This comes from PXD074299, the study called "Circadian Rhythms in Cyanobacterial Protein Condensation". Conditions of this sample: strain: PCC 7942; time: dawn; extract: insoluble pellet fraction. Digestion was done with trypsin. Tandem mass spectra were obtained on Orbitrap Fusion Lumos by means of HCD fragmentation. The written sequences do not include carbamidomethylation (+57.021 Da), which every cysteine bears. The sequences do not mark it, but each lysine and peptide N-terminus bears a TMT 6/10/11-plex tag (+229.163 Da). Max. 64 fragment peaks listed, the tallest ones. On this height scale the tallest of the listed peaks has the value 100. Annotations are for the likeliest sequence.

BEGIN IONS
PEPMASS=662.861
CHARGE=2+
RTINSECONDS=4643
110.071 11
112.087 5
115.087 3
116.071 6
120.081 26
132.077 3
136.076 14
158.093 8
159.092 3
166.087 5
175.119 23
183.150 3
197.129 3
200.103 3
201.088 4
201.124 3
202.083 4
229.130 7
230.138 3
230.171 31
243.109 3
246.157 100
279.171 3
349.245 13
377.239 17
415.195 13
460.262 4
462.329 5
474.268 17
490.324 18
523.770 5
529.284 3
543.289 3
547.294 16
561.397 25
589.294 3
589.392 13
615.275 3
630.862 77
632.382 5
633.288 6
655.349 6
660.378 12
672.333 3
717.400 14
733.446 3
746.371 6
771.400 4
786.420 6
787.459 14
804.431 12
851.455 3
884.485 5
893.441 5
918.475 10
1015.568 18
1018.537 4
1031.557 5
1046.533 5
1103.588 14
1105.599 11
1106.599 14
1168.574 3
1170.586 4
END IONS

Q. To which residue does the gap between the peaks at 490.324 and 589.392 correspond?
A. The distance between the peaks is 99.068, which fits the residue mass of valine (V), 99.068.

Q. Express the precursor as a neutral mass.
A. 1323.707 Da, which is the difference m/z − 1.00728 multiplied by 2.

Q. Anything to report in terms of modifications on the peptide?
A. Yes, it has oxidation on M4.

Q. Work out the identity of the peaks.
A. 112.087 immonium R-NH3, 120.081 immonium F, 158.093 y1-NH3, 175.119 y1, 229.130 y2-NH3, 230.171 intact tag, 246.157 y2, 349.245 a1, 377.239 b1, 462.329 a2, 474.268 y4, 490.324 b2, 561.397 a3, 589.294 y5, 589.392 b3, 630.862 p-CH4SO++, 672.333 y6-CH4SO, 771.400 y7-CH4SO, 787.459 b5-CH4SO, 851.455 b5, 884.485 y8-CH4SO, 1015.568 b7-CH4SO

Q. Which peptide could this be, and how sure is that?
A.
  FLVM[Oxidation]DLDAR, confident, 99%

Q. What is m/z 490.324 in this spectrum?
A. It is b2 at m/z 490.324: the first 2 residues (FL), charge 1+.

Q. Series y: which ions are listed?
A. y1, y2, y4 and y5.

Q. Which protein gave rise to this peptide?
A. Gluconokinase (Synpcc7942_0148, Q31RY9), residues 256 to 264; number of other genes with the same peptide: 1.

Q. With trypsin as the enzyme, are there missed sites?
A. Missed sites: 0.